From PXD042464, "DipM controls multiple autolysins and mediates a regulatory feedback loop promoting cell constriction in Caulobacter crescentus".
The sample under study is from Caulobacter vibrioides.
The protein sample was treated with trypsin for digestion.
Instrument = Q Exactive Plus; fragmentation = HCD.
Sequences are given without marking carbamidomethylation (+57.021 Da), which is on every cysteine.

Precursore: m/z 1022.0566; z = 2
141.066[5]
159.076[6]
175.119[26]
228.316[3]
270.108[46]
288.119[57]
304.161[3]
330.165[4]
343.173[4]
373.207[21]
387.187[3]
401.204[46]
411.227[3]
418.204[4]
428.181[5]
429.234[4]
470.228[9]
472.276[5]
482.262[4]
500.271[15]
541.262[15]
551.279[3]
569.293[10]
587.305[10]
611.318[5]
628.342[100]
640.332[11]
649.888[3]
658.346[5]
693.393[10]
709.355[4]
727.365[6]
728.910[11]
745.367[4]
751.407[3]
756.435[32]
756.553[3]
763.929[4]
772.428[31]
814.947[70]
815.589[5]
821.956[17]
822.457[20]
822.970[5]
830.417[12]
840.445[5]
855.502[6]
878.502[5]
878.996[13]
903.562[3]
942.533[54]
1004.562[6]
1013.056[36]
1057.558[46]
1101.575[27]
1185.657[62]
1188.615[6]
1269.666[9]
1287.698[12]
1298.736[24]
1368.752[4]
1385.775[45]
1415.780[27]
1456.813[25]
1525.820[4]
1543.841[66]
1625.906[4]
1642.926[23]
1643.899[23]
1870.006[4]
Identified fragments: 628.342 (y5); 1543.841 (y14); 1185.657 (y10); 288.119 (b3); 942.533 (y8); 1057.558 (y9); 401.204 (b4); 270.108 (b3-H2O); 1385.775 (y12); 1013.056 (parent-H2O^2+); 756.435 (y6); 772.428 (y14^2+); 1101.575 (b11); 1415.780 (b14); 175.119 (y1); 1456.813 (y13); 1298.736 (y11); 1642.926 (y15); 373.207 (a4); 822.457 (y15^2+ isotope); 821.956 (y15^2+); 500.271 (b5); 728.910 (y13^2+); 640.332 (b7-H2O); 693.393 (y12^2+); 569.293 (b6-H2O); 587.305 (b6); 1269.666 (b13-H2O); 727.365 (b8-H2O); 159.076 (b2); 855.502 (y7); 1188.615 (b12); 472.276 (a5); 878.502 (y16^2+); 611.318 (y5-NH3); 141.066 (b2-H2O); 840.445 (b9-H2O); 658.346 (b7); 1625.906 (b16); 482.262 (b5-H2O); 1368.752 (y12-NH3); 1525.820 (y14-H2O); 429.234 (int SEIV); 745.367 (b8); 418.204 (y3); 330.165 (int SEI); 304.161 (y2)
Top candidate: ASEIVSASIKDSVKPLNER - confident
Chemical formula: C87H151N25O31; Calculated mass: 2042.1008 Da; Explained intensity: 82%; Bond coverage: 16 of 18; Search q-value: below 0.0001; Source protein: PHB granule-associated protein, phasin2 (CCNA_02242, A0A0H3CBK2); Position in protein: 114-132